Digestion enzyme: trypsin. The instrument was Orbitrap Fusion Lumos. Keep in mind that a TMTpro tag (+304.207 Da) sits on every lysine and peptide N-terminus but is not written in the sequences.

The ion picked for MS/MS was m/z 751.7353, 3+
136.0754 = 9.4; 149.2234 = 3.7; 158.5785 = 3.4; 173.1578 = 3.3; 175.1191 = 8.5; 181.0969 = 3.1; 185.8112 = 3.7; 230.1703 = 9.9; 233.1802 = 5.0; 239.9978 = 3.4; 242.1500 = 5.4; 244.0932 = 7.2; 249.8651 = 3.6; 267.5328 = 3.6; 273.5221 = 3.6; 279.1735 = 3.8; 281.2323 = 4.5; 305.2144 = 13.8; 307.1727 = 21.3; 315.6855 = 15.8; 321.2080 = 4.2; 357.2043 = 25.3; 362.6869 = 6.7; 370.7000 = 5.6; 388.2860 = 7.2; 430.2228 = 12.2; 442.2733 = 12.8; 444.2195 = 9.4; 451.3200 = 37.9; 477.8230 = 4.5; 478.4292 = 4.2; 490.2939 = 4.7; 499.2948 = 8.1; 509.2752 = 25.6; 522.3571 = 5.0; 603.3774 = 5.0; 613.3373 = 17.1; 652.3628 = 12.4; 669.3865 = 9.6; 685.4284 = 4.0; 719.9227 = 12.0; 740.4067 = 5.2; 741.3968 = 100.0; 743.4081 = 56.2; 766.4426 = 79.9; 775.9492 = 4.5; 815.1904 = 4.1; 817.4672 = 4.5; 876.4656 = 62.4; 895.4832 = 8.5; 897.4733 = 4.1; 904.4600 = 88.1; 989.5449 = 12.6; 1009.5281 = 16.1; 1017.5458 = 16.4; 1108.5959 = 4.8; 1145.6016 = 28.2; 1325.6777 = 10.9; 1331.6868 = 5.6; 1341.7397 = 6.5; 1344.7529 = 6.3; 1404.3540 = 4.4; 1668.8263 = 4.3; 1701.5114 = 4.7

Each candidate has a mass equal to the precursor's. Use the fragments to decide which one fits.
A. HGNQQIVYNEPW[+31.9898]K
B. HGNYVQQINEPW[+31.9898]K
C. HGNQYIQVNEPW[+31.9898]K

Choice C, HGNQYIQVNEPW[+31.9898]K.

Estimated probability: 90%
Labelled peaks: 741.3968 b4 | 904.4600 b5 | 766.4426 y3 | 876.4656 a5 | 451.3200 y1 | 1145.6016 b7 | 509.2752 b6++ | 307.1727 b3++ | 613.3373 b3 | 1017.5458 b6 | 1009.5281 y5 | 305.2144 intact tag | 442.2733 b1 | 989.5449 a6 | 652.3628 y2-NH3 | 669.3865 y2 | 444.2195 b5-NH3++ | 136.0754 Imm-Y | 895.4832 y4 | 499.2948 b2 | 244.0932 NE internal | 362.6869 b4-NH3++ | 242.1500 IQ internal | 1108.5959 y6